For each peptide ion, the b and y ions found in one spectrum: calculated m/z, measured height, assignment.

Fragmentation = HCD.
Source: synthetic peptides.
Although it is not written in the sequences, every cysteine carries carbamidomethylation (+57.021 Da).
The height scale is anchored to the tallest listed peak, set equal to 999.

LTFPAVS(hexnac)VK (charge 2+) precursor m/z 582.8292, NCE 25
(215.139 | 310) b2;
(362.207 | 20) b3;
(402.229 | 280) y6^2;
(475.763 | 490) y7^2;
(530.297 | 20) b5;
(536.293 | 30) y3;
(629.366 | 20) b6;
(635.361 | 30) y4;
(706.398 | 60) y5;
(803.451 | 999) y6;
(950.519 | 330) y7;
(1051.567 | 50) y8

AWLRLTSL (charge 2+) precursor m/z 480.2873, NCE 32
(132.102 | 160) y1;
(219.134 | 180) y2;
(258.124 | 240) b2;
(320.182 | 10) y3;
(371.208 | 10) b3;
(527.309 | 100) b4;
(589.367 | 230) y5;
(640.393 | 60) b5;
(702.451 | 999) y6;
(741.441 | 140) b6;
(828.473 | 110) b7;
(888.530 | 90) y7

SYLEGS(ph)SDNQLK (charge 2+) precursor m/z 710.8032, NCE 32
(147.113 | 609) y1;
(251.103 | 999) b2;
(260.197 | 150) y2;
(364.187 | 170) b3;
(502.298 | 170) y4;
(928.377 | 350) y8;
(1170.504 | 150) y10

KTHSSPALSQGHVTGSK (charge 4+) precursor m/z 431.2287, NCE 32
(147.113 | 350) y1;
(181.096 | 50) b5^3;
(184.108 | 60) b3^2;
(227.624 | 60) b4^2;
(234.145 | 170) y2;
(271.140 | 180) b5^2;
(291.166 | 300) y3;
(300.823 | 50) y9^3;
(314.674 | 140) y6^2;
(319.666 | 180) b6^2;
(343.185 | 170) y7^2;
(355.185 | 230) b7^2;
(367.209 | 160) b3;
(392.214 | 719) y4;
(394.547 | 539) y12^3;
(407.214 | 160) y8^2;
(411.727 | 70) b8^2;
(450.730 | 999) y9^2;
(491.282 | 390) y5;
(498.255 | 180) y15^3;
(507.272 | 480) y10^2;
(541.273 | 250) b5;
(542.791 | 300) y11^2;
(591.317 | 280) y12^2;
(628.341 | 230) y6;
(685.363 | 929) y7;
(709.363 | 330) b7;
(797.403 | 90) y16^2;
(813.421 | 130) y8;
(900.453 | 599) y9;
(1013.537 | 160) y10;
(1084.575 | 80) y11

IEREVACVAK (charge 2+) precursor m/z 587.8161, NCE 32
(147.113 | 839) y1;
(218.150 | 889) y2;
(243.134 | 80) b2;
(314.177 | 20) b5^2;
(317.218 | 150) y3;
(349.695 | 50) b6^2;
(399.235 | 90) b3;
(429.711 | 350) b7^2;
(466.753 | 330) y8^2;
(477.249 | 110) y4;
(479.245 | 110) b8^2;
(514.763 | 30) b9^2;
(528.278 | 80) b4;
(531.274 | 50) y9^2;
(548.286 | 120) y5;
(627.346 | 150) b5;
(647.354 | 50) y6;
(698.383 | 410) b6;
(776.397 | 70) y7;
(858.414 | 999) b7;
(932.498 | 40) y8;
(957.482 | 719) b8;
(1028.519 | 849) b9